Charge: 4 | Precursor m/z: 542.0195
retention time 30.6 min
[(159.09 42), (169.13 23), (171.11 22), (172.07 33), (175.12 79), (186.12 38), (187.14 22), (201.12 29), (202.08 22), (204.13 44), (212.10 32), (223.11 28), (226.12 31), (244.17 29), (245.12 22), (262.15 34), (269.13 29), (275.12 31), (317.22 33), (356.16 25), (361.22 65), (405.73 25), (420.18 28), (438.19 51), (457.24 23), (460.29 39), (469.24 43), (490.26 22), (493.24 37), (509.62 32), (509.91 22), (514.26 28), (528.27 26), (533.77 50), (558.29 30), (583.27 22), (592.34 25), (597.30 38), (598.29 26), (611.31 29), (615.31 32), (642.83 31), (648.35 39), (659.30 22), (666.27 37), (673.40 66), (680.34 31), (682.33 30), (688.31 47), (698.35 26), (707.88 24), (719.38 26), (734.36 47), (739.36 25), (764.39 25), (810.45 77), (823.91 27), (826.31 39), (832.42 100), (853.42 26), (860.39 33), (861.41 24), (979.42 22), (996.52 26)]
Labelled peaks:
159.09,immonium W
172.07,b2
175.12,y1
245.12,y2-NH3
262.15,y2
361.22,y3
405.73,y7^2
438.19,int(WHN)
460.29,y4
490.26,y8-NH3^2
611.31,y10-NH3^2
673.40,y6
680.34,b7-H2O
698.35,b7
734.36,y12^2
810.45,y7
823.91,y14-NH3^2
832.42,y14^2
Top candidate: GNSDKPVNDNQWHNVVVSR, probability 99%
Modified residues: none
Monoisotopic mass: 2164.0410 Da
Share of listed intensity explained: 37%
Stretches of unproven order: G1-N2, S3-K5, P6-V7, N8-W12, N14-V15

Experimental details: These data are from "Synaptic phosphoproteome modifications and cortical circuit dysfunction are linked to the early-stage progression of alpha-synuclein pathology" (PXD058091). The sample comes from Mus musculus. Conditions of this sample: strain: C57; material: sensorimotor cortex homogenate; treatment: alpha-synuclein preformed fibrils; time: 3 months post-injection; extract: phosphopeptide enrichment (PolyMAC). Enzyme used for proteolysis: trypsin. Fragmentation by HCD; spectra measured on Orbitrap Fusion Lumos.